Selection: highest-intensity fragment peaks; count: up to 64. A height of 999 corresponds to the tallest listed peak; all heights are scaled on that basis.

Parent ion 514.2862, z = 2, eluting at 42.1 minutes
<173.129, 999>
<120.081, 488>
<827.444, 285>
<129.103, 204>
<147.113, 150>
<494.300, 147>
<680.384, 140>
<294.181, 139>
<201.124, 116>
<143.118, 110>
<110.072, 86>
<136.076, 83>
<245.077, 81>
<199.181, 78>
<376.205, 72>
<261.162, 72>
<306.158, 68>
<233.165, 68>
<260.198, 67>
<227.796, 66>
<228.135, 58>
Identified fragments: [(147.113, "y1"), (294.181, "y2"), (494.300, "y4"), (680.384, "y5"), (827.444, "y6"), (201.124, "b2"), (129.103, "y1-H2O"), (173.129, "a2"), (233.165, "internal IF-CO"), (261.162, "internal IF"), (120.081, "immonium F")]
Peptide: SIFWSLFK (0.99)
Formula: C53H74N10O11
Error: +3.9 ppm
Intensity explained: 78%
Order not fixed by the main ion series: S1-I2, S5-L6

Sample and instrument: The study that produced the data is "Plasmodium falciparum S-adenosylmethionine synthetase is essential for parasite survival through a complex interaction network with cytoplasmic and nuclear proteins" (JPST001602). Recorded for this sample: organism: Plasmodium falciparum; strain: NF54; extract: streptavidin pull-down of biotinylated proteins; method: nanoLC-MS/MS Orbitrap Exploris 480 DDA positive mode. Enzyme used for proteolysis: trypsin. Tandem mass spectra were obtained by HCD.